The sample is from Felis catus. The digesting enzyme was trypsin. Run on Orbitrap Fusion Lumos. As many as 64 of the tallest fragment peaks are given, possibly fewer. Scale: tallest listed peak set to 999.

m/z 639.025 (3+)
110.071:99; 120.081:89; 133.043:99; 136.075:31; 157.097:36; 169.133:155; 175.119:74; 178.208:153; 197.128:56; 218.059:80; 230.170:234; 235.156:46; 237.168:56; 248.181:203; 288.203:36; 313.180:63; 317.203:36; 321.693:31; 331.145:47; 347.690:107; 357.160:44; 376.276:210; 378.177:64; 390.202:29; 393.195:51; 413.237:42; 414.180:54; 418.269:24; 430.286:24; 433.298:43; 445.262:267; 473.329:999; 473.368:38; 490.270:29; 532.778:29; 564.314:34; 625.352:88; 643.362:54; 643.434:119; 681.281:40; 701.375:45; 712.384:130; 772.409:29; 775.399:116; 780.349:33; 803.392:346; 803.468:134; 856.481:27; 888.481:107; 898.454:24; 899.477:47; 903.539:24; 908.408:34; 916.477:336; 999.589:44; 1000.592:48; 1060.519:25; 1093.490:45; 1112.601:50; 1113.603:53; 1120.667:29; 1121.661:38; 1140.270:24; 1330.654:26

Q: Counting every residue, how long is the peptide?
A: 13 residues.

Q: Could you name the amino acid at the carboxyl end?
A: Lysine, written K.

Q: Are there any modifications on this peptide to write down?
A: Modified: yes (a TMT 6/10/11-plex tag on the N-terminus, carbamidomethylation on C5, carbamidomethylation on C9 and a TMT 6/10/11-plex tag on K13).

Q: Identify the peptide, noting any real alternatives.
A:
- (+229.16)-SQPTC(+57.02)LPVC(+57.02)GLPK(+229.16) | 0.99

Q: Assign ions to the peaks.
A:
* 376.276 = y1 +K(+229.16)
* 473.329 = y2 +P
* 237.168 = y2++
* 643.434 = y4 +GL
* 803.468 = y5 +C(+57.02)
* 999.589 = y7 +PV
* 317.203 = b1 +(+229.16)-S
* 445.262 = b2 +Q
* 643.362 = b4 +PT
* 803.392 = b5 +C(+57.02)
* 916.477 = b6 +L
* 1112.601 = b8 +PV
* 625.352 = b4-H2O
* 775.399 = a5
* 888.481 = a6
* 169.133 = internal-PV-CO
* 197.128 = internal-PV
* 218.059 = internal-C(+57.02)G
* 331.145 = internal-C(+57.02)GL
* 357.160 = internal-PVC(+57.02)
* 414.180 = internal-PVC(+57.02)G
* 133.043 = imm. C(cam)
* 230.170 = tag ion
* 1000.592 = y7 isotope
* 1113.603 = b8 isotope

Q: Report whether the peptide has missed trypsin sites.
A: No missed sites.

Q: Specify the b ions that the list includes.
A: b1, b2, b4, b5, b6 and b8.